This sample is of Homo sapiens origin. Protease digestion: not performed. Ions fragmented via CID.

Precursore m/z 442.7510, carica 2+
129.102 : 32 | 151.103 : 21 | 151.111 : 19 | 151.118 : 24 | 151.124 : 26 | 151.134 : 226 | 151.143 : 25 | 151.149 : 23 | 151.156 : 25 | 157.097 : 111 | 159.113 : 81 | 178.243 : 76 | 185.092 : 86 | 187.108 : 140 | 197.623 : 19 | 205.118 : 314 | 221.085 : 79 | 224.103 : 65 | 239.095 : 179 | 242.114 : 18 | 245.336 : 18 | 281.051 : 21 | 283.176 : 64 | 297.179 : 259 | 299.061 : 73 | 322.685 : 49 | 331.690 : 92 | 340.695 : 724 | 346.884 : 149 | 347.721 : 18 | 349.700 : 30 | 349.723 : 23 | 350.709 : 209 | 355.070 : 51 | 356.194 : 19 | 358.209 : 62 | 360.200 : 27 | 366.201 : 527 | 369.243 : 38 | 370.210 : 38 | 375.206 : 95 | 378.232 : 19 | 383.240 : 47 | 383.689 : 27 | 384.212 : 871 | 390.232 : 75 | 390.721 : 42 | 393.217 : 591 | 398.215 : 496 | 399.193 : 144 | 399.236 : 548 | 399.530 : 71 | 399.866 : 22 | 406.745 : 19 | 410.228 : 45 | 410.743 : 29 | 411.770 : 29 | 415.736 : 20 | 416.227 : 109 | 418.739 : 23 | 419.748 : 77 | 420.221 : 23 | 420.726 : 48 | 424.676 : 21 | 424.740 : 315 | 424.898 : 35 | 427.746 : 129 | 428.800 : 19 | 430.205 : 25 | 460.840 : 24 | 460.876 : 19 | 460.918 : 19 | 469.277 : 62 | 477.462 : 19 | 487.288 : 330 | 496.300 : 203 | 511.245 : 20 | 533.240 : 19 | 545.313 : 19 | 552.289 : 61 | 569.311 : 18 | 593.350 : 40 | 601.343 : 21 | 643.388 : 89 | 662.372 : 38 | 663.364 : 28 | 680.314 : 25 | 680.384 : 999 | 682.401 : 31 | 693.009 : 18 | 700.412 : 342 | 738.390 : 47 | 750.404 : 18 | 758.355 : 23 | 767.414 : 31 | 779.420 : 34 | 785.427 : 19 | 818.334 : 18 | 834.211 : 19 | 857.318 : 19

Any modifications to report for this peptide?
The answer is no.

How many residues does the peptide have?
It contains 9 residues.

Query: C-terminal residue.
It is valine (V).

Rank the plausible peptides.
SPGRPGKSV (prob. 99%)

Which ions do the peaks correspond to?
a2+ 157.097 | b2+ 185.092 | y2-H2O+ 187.108 | y2+ 205.118 | b3-H2O+ 224.103 | b3+ 242.114 | int(PGK) 283.176 | b7-H2O++ 331.690 | b7++ 340.695 | y7++ 350.709 | int(PGKS) 370.210 | b8-H2O++ 375.206 | b8++ 384.212 | y4+ 390.232 | y8-NH3++ 390.721 | b4+ 398.215 | y8++ 399.236 | y5-H2O+ 469.277 | y5+ 487.288 | b6+ 552.289 | int(PGRPGK) 593.350 | y6+ 643.388 | b7-H2O+ 662.372 | b7-NH3+ 663.364 | b7+ 680.384 | y7-H2O+ 682.401 | y7+ 700.412 | b8+ 767.414

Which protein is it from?
Mitogen-activated protein kinase kinase kinase kinase 1 (MAP4K1, Q92918), residues 678 to 686.